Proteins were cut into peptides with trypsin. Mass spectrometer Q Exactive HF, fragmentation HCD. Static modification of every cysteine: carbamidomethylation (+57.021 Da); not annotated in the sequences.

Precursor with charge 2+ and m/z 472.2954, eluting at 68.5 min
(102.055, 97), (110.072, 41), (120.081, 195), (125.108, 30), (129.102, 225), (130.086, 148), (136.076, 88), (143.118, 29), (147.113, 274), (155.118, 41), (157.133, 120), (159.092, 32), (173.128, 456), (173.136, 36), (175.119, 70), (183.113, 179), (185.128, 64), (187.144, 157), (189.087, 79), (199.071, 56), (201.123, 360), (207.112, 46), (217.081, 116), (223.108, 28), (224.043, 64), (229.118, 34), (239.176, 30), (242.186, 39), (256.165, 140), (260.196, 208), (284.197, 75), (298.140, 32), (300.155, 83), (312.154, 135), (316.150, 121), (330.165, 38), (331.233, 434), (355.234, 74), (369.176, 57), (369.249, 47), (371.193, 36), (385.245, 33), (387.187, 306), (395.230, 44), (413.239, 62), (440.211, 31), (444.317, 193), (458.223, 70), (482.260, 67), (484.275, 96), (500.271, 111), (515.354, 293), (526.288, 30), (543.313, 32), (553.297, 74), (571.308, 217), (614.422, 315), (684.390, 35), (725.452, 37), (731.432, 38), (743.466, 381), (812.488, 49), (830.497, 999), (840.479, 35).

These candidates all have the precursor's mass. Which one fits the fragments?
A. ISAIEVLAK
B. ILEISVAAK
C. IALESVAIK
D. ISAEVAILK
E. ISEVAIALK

Which one? E, ISEVAIALK. Counting the matched b and y ions gives 6 for A, 2 for B, 6 for C, 9 for D and 12 for E.

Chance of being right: 99%
Annotated peaks: 830.497 y8, 173.128 a2, 331.233 y3, 743.466 y7, 201.123 b2, 614.422 y6, 387.187 int(SEVA), 515.354 y5, 147.113 y1, 129.102 y1-18, 260.196 y2, 444.317 y4, 183.113 b2-18, 130.086 y1-17, 256.165 int(AIA), 312.154 b3-18, 316.150 int(SEV), 157.133 int(AI-28), 217.081 int(SE), 500.271 b5, 102.055 immonium E, 300.155 int(EVA), 189.087 int(SE-28), 284.197 int(VAI), 355.234 int(VAIA), 482.260 b5-18, 185.128 int(AI), 413.239 int(EVAI), 199.071 int(SE-18), 812.488 y8-18, 369.249 int(AIAL), 242.186 y2-18, 330.165 b3, 725.452 y7-18, 684.390 b7, 229.118 int(EV), 298.140 int(SEV-18)